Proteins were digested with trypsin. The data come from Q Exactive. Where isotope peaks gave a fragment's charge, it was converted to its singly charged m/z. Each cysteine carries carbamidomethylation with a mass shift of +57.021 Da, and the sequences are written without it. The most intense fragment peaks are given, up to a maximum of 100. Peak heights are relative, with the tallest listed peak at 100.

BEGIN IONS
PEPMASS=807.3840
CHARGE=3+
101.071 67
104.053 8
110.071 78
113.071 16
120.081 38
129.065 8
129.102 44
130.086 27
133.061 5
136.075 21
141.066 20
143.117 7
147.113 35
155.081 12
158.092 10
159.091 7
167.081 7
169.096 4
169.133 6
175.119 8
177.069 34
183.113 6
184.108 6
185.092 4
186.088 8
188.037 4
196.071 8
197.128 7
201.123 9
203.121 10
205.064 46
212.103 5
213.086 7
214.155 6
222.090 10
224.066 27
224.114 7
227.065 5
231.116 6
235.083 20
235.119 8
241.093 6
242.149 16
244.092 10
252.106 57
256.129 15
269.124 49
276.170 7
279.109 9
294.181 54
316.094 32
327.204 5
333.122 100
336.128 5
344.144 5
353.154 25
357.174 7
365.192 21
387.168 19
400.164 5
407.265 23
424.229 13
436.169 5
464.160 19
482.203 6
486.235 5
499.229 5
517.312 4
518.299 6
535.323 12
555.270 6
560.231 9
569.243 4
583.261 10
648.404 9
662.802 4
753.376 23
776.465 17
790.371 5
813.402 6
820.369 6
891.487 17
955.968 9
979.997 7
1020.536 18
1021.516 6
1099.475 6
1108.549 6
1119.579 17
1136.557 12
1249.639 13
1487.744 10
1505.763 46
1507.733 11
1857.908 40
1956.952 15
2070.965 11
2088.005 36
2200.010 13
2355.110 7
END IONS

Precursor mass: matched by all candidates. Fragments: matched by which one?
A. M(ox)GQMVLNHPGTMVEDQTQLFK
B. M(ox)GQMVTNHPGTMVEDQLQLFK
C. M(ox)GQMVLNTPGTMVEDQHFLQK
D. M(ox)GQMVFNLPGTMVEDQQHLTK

B
b and y ions with a match: 12 for A, 17 for B, 10 for C and 8 for D.

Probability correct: 99%
Identified fragments:
101.071,Imm-Q
104.053,Imm-M
110.071,Imm-H
120.081,Imm-F
129.102,y1-H2O
130.086,y1-NH3
141.066,b2-CH4SO
147.113,y1
155.081,int PG
158.092,int GQ-CO
177.069,a2
183.113,int VT-H2O
186.088,int GQ
201.123,int VT
203.121,int MV-CO
205.064,b2
214.155,int QL-CO
231.116,int MV
235.119,int HP
242.149,int QL
244.092,int DQ
256.129,int PGT
269.124,b3-CH4SO
276.170,y2-H2O
294.181,y2
316.094,b3-NH3
333.122,b3
344.144,int VED
353.154,int TNH
357.174,int DQL
387.168,int PGTM
400.164,b4-CH4SO
407.265,y3
436.169,a4
464.160,b4
486.235,int PGTMV
499.229,b5-CH4SO
517.312,y4-H2O
518.299,y4-NH3
535.323,y4
648.404,y5
753.376,y13²⁺
776.465,y6
813.402,y14-NH3²⁺
891.487,y7
1020.536,y8
1108.549,y19²⁺
1487.744,y13-H2O
1505.763,y13
1857.908,y16
1956.952,y17
2070.965,y18-NH3
2088.005,y18